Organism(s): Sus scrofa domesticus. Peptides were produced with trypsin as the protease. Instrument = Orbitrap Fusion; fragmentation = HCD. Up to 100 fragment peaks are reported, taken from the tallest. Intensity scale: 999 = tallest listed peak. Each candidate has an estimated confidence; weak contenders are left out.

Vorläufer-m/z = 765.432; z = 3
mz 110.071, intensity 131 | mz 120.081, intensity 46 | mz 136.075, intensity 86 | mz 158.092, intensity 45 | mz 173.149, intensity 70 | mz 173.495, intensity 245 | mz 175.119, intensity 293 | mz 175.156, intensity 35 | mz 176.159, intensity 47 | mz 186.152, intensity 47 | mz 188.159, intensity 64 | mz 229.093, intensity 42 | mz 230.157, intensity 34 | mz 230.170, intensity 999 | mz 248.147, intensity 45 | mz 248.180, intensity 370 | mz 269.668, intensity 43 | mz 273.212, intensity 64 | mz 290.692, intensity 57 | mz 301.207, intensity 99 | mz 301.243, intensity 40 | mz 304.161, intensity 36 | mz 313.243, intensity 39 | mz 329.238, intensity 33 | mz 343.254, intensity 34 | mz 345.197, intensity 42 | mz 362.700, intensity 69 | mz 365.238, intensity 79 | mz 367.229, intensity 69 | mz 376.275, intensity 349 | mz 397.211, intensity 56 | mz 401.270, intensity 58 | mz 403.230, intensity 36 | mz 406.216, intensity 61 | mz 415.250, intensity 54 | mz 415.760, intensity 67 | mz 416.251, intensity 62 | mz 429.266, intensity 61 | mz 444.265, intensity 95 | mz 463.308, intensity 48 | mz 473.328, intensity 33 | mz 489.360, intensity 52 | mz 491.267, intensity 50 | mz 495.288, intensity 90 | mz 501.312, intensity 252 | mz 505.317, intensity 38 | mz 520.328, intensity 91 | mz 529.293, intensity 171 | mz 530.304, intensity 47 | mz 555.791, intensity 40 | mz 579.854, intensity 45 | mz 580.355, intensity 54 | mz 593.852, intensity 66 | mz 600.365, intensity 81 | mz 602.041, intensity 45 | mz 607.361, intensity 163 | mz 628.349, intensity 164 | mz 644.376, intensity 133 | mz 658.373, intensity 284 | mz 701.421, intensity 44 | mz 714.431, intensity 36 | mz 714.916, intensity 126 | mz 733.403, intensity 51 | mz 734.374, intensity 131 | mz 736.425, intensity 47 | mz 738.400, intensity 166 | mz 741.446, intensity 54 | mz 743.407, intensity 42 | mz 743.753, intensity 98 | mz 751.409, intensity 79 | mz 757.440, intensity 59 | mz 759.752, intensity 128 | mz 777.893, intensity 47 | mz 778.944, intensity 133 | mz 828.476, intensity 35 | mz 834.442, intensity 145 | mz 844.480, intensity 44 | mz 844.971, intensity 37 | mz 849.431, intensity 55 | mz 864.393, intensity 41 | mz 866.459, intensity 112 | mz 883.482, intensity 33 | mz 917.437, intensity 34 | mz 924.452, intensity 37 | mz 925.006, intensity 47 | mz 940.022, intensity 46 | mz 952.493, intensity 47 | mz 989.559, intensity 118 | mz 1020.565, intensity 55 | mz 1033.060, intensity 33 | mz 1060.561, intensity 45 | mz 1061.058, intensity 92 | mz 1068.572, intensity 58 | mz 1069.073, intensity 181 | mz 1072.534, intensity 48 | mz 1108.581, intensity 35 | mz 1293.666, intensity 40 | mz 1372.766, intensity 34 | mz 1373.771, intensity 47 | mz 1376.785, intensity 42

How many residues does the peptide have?
The peptide has 14 residues.

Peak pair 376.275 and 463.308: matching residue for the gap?
With a residue mass of 87.032, serine (S) matches the gap of 87.033.

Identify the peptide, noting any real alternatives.
[+229.1629]-K[+229.1629]EERGQEGVSC[+57.0215]LSK[+229.1629] (85%)

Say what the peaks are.
| m/z | ion |
|---|---|
| 230.170 | tag ion |
| 376.275 | y1 |
| 403.230 | y5-H2O^2+ |
| 463.308 | y2 |
| 501.312 | b4^2+ |
| 593.852 | b6^2+ |
| 658.373 | b7^2+ |
| 736.425 | y4 |
| 759.752 | parent-NH3^3+ |
| 1108.581 | y8 |
| 1293.666 | y10 |
| 1372.766 | b8 |
| 1373.771 | b8 isotope |
Apparently also in the isolation window: [+229.1629]-WLK[+229.1629]NGQEIQMSGSK[+229.1629] [z=3] - y3 520.328, y4 607.361, y5 738.400, y6 866.459